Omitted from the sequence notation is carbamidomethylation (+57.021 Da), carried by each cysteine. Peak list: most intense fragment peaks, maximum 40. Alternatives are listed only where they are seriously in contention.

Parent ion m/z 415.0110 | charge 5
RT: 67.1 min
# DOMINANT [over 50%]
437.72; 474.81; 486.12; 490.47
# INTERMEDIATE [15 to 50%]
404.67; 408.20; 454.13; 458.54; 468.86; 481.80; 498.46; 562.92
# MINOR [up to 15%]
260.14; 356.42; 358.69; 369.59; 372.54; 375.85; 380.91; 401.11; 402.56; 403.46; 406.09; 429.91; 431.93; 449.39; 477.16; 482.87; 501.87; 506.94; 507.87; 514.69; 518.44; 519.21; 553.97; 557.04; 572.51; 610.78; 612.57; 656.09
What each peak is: y2 260.14, y6^2 356.42, y7^2 429.91, y8^2 498.46, y9^2 562.92, y9^3 375.85, y10^2 612.57, y11^2 656.09, y11^3 437.72, y15^3 610.78, b4 518.44, y9-H2O^2 553.97
Top hit: LKFENESVEHFANHEIK
Probability: 50%
Also possible: LKFENESVEHFANHELK 50%
I/L variants: identical fragment masses.
Observed mass: 2070.019 Da

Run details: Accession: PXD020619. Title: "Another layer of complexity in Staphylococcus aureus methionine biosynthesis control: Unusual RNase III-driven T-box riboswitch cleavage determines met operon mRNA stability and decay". Species: Staphylococcus aureus subsp. aureus str. Newman. The protease used was trypsin. Fragmentation by CID. Fragment masses are of low resolution, good to about 0.5 m/z.